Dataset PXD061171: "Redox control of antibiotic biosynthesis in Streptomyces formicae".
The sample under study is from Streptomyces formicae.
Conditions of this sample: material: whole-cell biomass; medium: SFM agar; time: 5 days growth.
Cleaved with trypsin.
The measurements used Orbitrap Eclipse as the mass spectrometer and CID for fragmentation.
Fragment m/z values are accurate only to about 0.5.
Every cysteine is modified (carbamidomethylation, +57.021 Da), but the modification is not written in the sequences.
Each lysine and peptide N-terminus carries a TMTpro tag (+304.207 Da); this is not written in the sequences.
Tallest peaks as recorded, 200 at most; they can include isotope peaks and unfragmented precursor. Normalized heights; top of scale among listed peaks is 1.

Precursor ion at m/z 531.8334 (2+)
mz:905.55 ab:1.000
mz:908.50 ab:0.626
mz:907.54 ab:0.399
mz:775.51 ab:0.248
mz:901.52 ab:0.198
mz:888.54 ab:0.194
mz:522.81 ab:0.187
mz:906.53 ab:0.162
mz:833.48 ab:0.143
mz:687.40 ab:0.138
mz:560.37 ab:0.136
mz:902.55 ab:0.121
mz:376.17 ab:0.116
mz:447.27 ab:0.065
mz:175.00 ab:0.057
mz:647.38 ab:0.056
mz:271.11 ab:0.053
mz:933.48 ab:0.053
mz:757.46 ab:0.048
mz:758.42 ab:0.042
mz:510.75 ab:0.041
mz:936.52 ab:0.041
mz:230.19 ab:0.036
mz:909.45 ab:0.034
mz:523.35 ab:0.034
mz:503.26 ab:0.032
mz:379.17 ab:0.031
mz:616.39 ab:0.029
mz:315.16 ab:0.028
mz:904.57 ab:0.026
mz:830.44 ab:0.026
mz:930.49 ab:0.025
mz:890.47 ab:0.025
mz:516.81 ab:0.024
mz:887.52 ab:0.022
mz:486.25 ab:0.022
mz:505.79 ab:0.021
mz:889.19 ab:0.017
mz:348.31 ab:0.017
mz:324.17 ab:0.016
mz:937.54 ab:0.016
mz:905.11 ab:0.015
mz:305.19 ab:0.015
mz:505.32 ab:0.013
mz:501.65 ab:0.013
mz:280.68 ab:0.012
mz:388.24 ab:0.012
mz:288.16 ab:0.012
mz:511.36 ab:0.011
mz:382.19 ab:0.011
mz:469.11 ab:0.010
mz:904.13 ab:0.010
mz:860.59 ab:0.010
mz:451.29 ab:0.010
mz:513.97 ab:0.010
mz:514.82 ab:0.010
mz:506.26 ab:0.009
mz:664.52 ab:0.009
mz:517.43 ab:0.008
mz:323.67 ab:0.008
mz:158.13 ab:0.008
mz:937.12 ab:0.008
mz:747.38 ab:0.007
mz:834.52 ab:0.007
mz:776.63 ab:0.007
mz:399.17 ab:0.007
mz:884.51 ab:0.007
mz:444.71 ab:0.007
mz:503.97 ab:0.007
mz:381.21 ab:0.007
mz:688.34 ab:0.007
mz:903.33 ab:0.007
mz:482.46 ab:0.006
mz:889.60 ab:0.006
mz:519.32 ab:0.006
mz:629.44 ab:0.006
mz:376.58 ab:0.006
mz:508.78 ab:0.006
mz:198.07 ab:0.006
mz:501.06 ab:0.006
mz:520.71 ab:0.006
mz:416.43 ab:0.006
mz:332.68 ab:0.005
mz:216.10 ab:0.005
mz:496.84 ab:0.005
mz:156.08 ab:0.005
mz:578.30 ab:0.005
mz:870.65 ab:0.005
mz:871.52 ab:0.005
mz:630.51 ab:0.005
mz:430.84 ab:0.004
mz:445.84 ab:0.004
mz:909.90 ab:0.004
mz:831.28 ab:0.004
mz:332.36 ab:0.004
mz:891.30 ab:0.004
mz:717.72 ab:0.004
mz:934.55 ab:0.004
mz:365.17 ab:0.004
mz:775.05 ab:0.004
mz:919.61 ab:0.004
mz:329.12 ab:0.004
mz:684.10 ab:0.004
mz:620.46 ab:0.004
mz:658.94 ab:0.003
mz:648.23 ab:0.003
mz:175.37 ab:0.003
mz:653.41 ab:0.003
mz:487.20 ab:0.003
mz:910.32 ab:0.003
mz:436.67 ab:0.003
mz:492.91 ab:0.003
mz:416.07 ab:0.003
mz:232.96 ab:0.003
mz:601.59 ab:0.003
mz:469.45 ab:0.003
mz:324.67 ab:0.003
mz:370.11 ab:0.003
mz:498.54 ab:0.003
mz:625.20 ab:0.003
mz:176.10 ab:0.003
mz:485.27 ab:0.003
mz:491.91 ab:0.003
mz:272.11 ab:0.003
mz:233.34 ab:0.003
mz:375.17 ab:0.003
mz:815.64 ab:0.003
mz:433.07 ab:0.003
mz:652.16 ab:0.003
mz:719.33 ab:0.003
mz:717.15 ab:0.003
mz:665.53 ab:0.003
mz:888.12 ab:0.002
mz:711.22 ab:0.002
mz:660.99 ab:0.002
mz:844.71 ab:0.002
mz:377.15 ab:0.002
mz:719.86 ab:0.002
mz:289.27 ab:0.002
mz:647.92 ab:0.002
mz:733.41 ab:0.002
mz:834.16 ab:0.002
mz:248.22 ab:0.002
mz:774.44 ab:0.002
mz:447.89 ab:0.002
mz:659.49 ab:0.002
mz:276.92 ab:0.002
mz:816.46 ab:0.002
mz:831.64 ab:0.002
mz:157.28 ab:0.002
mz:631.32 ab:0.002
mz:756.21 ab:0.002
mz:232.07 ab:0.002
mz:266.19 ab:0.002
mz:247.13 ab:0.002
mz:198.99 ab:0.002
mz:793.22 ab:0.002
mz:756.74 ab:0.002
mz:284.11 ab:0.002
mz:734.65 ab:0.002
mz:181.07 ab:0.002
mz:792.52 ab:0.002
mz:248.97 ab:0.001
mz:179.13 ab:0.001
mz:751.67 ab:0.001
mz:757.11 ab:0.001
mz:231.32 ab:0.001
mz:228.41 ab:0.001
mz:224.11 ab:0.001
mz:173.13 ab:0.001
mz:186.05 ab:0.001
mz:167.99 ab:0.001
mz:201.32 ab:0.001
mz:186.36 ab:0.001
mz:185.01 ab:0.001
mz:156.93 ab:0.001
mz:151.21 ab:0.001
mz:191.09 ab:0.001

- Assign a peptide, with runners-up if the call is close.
  AALSQIR
Posterior probability: 99%
Other contenders: none in contention

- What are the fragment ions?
  175.00: y1, 503.26: y4, 616.39: y5, 687.40: y6, 376.17: b1, 447.27: b2, 560.37: b3, 647.38: b4, 775.51: b5, 888.54: b6, 271.11: y2-NH3, 486.25: y4-NH3, 757.46: b5-H2O, 522.81: parent-H2O 2+, 487.20: y4-NH3 13C, 688.34: y6 13C, 776.63: b5 13C

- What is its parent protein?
  Uncharacterized protein (KY5_2579, A0A291Q7X6), residues 27 to 33.

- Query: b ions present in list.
  b1, b2, b3, b4, b5 and b6.